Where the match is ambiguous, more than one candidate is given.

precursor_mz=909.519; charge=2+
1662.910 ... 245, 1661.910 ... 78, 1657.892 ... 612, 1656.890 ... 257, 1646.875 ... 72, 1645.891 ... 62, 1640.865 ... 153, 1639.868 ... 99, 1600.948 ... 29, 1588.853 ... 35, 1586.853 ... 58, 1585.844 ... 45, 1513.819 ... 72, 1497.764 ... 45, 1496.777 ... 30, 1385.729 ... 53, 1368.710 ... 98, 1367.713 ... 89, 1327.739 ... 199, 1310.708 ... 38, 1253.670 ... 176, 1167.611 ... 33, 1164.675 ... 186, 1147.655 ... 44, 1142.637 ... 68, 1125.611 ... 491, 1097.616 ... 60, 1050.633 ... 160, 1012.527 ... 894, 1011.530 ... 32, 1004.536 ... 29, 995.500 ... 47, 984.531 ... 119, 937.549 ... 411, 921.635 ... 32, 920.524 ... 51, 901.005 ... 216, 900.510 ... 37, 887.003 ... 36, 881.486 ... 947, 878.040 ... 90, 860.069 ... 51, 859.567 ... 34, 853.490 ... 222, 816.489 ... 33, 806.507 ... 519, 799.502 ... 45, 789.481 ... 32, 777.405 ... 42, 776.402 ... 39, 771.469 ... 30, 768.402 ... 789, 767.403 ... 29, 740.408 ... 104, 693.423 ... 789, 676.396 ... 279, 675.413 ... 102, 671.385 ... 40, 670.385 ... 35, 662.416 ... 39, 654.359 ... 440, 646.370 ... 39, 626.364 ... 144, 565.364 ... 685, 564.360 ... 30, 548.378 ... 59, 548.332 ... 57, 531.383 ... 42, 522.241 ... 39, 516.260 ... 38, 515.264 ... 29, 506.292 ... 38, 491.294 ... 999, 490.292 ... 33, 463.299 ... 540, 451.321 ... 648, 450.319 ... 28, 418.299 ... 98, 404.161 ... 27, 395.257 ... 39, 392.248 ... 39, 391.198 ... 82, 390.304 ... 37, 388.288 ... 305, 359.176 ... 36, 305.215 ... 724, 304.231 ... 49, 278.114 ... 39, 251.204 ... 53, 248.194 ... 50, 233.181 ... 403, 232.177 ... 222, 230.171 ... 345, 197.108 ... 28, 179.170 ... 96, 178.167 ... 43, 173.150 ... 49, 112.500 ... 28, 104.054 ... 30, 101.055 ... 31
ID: [TMTpro]-WYNLMIQNK[TMTpro]
ID confidence: secure
Mods: a TMTpro tag on the N-terminus and a TMTpro tag on K9
Theoretical neutral mass: 1817.0155 Da
Matched intensity: 70%
Backbone bonds with an ion: 8 of 8
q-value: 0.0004
Organism: Homo sapiens
Explained peaks:
m/z 451.321: y1 +K[TMTpro]
m/z 565.364: y2 +N
m/z 693.423: y3 +Q
m/z 806.507: y4 +I
m/z 937.549: y5 +M
m/z 1050.633: y6 +L
m/z 1164.675: y7 +N
m/z 1327.739: y8 +Y
m/z 491.294: b1 +[TMTpro]-W
m/z 654.359: b2 +Y
m/z 768.402: b3 +N
m/z 881.486: b4 +L
m/z 1012.527: b5 +M
m/z 1125.611: b6 +I
m/z 1253.670: b7 +Q
m/z 1367.713: b8 +N
m/z 548.332: y2-17
m/z 675.413: y3-18
m/z 676.396: y3-17
m/z 789.481: y4-17
m/z 920.524: y5-17
m/z 1147.655: y7-17
m/z 1310.708: y8-17
m/z 995.500: b5-17
m/z 463.299: a1
m/z 626.364: a2
m/z 740.408: a3
m/z 853.490: a4
m/z 984.531: a5
m/z 1097.616: a6
m/z 900.510: parent-18^2+
m/z 901.005: parent-17^2+
m/z 278.114: int YN
m/z 359.176: int NLM
m/z 391.198: int YNL
m/z 522.241: int YNLM
m/z 104.054: immonium M
m/z 305.215: tag ion
m/z 1368.710: b8 isotope

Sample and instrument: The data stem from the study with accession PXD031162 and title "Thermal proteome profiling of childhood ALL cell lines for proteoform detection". Taxonomy: Homo sapiens. Proteins were digested with trypsin. Spectra were acquired by HCD fragmentation; the instrument was Q Exactive HF.